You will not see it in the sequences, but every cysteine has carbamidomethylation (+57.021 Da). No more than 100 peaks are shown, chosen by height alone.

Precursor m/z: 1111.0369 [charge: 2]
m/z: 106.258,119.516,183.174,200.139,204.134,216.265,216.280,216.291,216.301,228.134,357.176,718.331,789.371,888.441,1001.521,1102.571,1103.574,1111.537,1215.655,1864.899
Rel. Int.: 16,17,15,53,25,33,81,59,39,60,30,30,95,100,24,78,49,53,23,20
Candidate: NLEENYNEITIVANADDVGK
Probability correct: 90%
Could also be: -
Molecular formula: C94H149N25O37; Calculated mass: 2220.0546 Da; Mass error: +2.1 ppm; Cleavages seen: 9 of 19; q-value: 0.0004
Fragment assignments:
200.139 a2
204.134 y2
228.134 b2
357.176 b3
718.331 y7
789.371 y8
888.441 y9
1001.521 y10
1102.571 y11
1103.574 y11 M+1
1215.655 y12
1864.899 y17

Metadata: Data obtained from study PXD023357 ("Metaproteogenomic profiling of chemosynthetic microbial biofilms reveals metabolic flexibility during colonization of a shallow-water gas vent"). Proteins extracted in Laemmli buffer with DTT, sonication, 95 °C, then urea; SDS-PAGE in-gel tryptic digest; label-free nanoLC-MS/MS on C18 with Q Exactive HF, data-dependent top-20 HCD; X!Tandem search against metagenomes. The protein sample was treated with trypsin for digestion.